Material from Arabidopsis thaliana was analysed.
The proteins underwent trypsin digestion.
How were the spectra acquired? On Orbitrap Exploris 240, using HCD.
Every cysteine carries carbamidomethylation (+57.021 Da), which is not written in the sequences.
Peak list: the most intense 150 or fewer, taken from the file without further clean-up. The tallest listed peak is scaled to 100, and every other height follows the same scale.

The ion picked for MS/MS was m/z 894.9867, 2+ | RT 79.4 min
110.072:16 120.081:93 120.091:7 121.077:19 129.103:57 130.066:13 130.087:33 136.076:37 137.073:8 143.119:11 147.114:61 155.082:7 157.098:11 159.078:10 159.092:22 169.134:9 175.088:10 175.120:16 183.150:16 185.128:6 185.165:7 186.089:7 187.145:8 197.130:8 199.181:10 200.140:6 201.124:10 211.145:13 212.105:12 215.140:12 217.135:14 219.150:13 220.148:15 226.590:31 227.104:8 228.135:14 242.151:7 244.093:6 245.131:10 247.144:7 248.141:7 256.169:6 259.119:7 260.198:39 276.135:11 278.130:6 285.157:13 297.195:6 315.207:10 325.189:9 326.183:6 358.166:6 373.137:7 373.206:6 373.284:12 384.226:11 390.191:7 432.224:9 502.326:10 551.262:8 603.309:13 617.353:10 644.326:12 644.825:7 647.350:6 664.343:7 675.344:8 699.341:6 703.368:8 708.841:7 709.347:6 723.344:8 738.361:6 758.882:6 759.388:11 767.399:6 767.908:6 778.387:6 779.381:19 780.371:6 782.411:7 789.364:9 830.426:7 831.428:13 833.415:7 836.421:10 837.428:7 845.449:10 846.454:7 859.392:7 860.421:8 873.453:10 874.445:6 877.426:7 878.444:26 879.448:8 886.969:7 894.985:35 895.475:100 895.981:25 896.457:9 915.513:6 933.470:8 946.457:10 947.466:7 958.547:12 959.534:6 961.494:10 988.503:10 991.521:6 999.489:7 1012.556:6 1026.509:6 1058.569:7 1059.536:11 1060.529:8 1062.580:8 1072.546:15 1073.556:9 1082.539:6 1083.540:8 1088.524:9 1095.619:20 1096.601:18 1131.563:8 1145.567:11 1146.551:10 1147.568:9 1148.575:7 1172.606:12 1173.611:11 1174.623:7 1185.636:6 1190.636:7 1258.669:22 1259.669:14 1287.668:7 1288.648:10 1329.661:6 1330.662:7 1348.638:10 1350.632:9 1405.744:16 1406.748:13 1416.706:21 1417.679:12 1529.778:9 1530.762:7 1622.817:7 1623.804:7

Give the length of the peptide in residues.
The peptide is 15 residues long.

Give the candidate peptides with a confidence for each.
VGVQFYHDLIDELLK
Match confidence: very high, 98%

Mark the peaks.
  110.07 H immonium
  120.08 F immonium
  129.10 a2
  130.09 y1-17
  136.08 Y immonium
  147.11 y1
  157.10 b2
  200.14 internal-VQ-28
  228.14 internal-VQ
  248.14 internal-QF-28
  256.17 b3
  260.20 y2
  276.14 internal-QF
  285.16 internal-GVQ
  358.17 internal-IDE
  373.28 y3
  384.23 b4
  432.22 internal-GVQF
  502.33 y4
  617.35 y5
  644.33 b11(2+)
  644.83 b11(2+) isotope
  703.37 y11(2+)
  708.84 b12(2+)
  709.35 b12(2+) isotope
  758.88 y12-17(2+)
  767.40 y12(2+)
  767.91 y12(2+) isotope
  831.43 b7
  845.45 y14(2+)
  894.99 prec(2+)
  946.46 b8
  947.47 b8 isotope
  958.55 y8
  1059.54 b9
  1095.62 y9
  1172.61 b10
  1173.61 b10 isotope
  1174.62 b10 2nd isotope
  1258.67 y10
  1259.67 y10 isotope
  1405.74 y11
  1406.75 y11 isotope
  1416.71 b12
  1529.78 b13